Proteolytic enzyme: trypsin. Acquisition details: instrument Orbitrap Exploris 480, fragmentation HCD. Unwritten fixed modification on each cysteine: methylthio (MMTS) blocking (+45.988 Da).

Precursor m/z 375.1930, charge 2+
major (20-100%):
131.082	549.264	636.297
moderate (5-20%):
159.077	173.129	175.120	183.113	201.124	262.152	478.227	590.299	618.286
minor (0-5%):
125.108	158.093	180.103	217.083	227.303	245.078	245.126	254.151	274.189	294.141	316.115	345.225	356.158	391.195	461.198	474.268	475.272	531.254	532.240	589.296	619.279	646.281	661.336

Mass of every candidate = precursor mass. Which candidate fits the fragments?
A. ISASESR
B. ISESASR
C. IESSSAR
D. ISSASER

Choose A, ISASESR. The number of matched b and y ions is 7 for A, 5 for B, 2 for C and 5 for D.

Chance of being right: 0.99
Fragment matches: 131.082 (internal SA-CO); 158.093 (y1-NH3); 159.077 (internal SA); 173.129 (a2); 175.120 (y1); 183.113 (b2-H2O); 201.124 (b2); 217.083 (internal SE); 245.126 (y2-NH3); 254.151 (b3-H2O); 262.152 (y2); 391.195 (y3); 461.198 (y4-NH3); 478.227 (y4); 531.254 (y5-H2O); 532.240 (y5-NH3); 549.264 (y5); 618.286 (y6-H2O); 636.297 (y6)